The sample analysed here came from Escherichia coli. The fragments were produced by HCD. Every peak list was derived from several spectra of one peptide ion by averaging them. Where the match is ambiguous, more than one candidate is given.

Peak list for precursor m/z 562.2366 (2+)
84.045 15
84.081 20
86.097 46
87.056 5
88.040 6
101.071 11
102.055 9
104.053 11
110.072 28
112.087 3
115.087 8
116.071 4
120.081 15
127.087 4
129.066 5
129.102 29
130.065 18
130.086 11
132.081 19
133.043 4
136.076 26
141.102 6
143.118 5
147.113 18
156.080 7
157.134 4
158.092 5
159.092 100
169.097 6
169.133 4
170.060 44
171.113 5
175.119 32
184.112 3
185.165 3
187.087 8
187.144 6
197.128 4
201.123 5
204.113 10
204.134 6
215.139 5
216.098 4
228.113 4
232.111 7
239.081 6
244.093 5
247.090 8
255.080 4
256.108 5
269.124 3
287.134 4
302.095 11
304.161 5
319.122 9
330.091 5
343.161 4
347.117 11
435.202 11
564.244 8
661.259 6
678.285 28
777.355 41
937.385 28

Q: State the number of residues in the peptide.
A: The peptide has 8 residues.

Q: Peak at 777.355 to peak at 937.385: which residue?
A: The residue matching the gap of 160.030 is cysteine (C) with carbamidomethylation, residue mass 160.031.

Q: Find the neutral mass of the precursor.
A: Neutral mass = 2 × (m/z − 1.00728) = 1122.459 Da.

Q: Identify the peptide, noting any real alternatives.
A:
1. WC[+57.0215]VNEMER - near certain, 99%

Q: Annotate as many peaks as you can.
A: 84.045 imm(E-H2O) | 87.056 imm(N) | 102.055 imm(E) | 104.053 imm(M) | 112.087 imm(R-NH3) | 133.043 imm(C(cam)) | 158.092 y1-NH3 | 159.092 imm(W) | 175.119 y1 | 287.134 y2-NH3 | 304.161 y2 | 319.122 a2 | 343.161 int(VNE) | 347.117 b2 | 435.202 y3 | 564.244 y4 | 661.259 y5-NH3 | 678.285 y5 | 777.355 y6 | 937.385 y7

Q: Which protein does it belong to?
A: DNA translocase FtsK (ftsK, P46889), residues 1055 to 1062.

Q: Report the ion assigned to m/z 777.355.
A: That's y6 at m/z 777.355, in other words the last 6 residues (VNEMER), charge 1+.